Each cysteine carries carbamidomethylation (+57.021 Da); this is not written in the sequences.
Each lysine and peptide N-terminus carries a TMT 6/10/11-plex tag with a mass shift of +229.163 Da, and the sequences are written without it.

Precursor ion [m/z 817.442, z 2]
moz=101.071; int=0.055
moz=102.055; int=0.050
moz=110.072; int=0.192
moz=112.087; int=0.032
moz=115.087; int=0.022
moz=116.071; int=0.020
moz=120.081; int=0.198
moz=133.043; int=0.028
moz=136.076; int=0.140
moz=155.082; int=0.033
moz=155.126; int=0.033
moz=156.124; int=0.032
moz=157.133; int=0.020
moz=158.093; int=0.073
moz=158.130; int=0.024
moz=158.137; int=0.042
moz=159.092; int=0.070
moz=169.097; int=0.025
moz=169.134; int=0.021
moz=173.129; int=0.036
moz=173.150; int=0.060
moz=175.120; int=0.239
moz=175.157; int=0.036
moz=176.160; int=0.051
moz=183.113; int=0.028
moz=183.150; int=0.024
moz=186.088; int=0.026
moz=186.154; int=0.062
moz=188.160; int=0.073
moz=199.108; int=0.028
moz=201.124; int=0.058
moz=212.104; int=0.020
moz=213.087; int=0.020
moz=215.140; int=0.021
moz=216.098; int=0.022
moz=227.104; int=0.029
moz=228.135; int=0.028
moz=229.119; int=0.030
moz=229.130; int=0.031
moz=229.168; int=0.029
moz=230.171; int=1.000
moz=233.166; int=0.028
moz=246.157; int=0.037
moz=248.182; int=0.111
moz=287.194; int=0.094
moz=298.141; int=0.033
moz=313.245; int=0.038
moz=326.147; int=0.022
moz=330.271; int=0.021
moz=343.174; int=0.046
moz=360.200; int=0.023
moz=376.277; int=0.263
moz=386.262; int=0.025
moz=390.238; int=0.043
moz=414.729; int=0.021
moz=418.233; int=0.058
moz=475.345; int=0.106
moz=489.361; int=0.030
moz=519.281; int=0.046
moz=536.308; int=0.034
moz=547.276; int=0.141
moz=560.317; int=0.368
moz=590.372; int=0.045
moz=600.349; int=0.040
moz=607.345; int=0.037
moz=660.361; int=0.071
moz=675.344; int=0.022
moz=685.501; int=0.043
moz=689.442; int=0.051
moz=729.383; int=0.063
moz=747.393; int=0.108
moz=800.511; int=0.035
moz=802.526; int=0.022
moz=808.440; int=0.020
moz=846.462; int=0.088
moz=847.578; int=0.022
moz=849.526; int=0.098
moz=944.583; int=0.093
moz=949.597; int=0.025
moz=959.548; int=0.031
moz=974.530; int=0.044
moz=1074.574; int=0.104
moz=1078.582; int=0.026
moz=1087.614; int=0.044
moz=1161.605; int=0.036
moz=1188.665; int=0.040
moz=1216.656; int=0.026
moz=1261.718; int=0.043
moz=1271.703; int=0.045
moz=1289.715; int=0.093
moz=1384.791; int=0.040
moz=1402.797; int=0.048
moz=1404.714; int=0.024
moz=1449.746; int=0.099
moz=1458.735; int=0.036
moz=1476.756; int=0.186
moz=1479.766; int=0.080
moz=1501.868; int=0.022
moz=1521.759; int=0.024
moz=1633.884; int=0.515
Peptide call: GMELSVLDSLNAR
Probability correct: 0.99
Elemental formula: C66[13C]4H121N18[15N]O23S; Monoisotopic mass: 1632.8708 Da; Bond coverage: 12 of 12; From protein: AP-3 complex subunit delta-1 (AP3D1, O14617); Order not shown by the fragments: none
Annotated peaks: 102.06 imm. E | 112.09 imm. R-NH3 | 158.09 y1-NH3 | 175.12 y1 | 229.13 y2-NH3 | 230.17 whole tag | 246.16 y2 | 287.19 b1 | 343.17 y3-NH3 | 360.20 y3 | 390.24 a2 | 418.23 b2 | 519.28 a3 | 547.28 b3 | 560.32 y5 | 660.36 b4 | 675.34 y6 | 729.38 b5-H2O | 747.39 b5 | 808.44 precursor-H2O(2+) | 846.46 b6 | 959.55 b7 | 974.53 y9 | 1074.57 b8 | 1087.61 y10 | 1161.61 b9 | 1216.66 y11 | 1633.88 precursor

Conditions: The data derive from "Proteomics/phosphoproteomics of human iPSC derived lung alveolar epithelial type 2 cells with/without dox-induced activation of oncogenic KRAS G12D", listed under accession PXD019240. Species: Homo sapiens. Sample conditions: strain: iPSC line with NKX2-1 GFP and SFTPC tdTomato reporters; material: iPSC-derived alveolar epithelial type 2 cells; genotype: doxycycline-inducible KRAS G12D in AAVS1; extract: whole proteome; tmt mix: doxycycline vs vehicle. Protease for the digest: trypsin. Spectra from Q Exactive HF-X. Where isotope peaks gave a fragment's charge, it was converted to its singly charged m/z.